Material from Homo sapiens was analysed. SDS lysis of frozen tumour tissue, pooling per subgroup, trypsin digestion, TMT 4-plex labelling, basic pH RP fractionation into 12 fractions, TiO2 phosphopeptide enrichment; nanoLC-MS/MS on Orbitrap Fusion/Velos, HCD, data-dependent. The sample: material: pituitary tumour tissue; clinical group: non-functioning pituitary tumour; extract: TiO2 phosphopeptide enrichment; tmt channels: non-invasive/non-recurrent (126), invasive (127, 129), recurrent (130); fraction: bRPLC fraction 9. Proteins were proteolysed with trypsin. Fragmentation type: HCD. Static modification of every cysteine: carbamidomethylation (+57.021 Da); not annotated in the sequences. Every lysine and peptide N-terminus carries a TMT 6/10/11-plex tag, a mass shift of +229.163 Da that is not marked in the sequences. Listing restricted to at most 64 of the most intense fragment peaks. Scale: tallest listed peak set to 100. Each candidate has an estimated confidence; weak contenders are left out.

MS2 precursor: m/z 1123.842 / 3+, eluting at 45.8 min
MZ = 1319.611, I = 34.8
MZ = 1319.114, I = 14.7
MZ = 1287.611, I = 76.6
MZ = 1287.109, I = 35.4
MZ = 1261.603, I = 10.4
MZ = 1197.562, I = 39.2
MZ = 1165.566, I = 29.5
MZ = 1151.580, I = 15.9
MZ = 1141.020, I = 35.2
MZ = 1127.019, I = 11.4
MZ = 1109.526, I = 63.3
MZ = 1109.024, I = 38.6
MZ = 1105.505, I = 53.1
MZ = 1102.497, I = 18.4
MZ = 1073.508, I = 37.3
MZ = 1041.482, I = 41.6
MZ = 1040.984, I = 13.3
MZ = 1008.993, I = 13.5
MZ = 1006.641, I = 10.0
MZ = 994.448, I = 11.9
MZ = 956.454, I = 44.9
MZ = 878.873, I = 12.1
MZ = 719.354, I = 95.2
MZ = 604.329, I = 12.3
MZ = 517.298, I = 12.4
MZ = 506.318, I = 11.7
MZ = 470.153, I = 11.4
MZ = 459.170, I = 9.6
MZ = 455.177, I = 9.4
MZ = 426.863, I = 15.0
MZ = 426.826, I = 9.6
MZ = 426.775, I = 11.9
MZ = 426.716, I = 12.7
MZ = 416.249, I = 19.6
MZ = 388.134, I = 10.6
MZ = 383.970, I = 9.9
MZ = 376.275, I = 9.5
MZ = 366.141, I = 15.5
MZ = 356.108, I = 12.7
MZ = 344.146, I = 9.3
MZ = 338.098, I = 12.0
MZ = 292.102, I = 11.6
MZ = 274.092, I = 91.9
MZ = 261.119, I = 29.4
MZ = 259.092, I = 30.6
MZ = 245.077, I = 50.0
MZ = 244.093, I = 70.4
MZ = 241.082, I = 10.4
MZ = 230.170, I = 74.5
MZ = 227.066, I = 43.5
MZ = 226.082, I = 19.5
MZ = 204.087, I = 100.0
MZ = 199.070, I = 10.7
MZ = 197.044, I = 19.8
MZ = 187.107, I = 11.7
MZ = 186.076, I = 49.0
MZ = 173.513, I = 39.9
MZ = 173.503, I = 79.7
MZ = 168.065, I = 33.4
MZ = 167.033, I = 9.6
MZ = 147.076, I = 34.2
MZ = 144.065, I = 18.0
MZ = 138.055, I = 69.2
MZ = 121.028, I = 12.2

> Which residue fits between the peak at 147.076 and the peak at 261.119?
The match is asparagine (N): gap 114.043, residue mass 114.043.

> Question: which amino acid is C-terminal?
Glutamine, written Q.

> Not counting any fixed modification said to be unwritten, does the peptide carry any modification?
Yes, this peptide carries oxidation on M5.

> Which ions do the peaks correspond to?
147.08 [y(1)], 261.12 [y(2)], 416.25 [b(1)], 517.30 [b(2)], 604.33 [b(3)], 719.35 [b(4)], 994.45 [b(6)], 1040.98 [b(14)^2], 1105.51 [b(15)^2], 1141.02 [b(16)^2], 1197.56 [b(17)^2], 1261.60 [b(18)^2], 1319.11 [b(19)^2], 244.09 [y(2)-NH3], 1102.50 [b(8)-CH4SO], 344.15 [internal DVE], 459.17 [internal DVED], 230.17 [intact tag], 1319.61 [b(19)^2+i]

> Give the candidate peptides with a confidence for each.
WTSDM[Oxidation]QGDGEEQNKEALQDVEDENQ
Estimated confidence: almost certain, 99%
Also possible: n/a

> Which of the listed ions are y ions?
y1 and y2.

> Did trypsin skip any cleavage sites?
1 found, after K14.

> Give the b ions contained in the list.
b1, b2, b3, b4, b6, b14, b15, b16, b17, b18 and b19.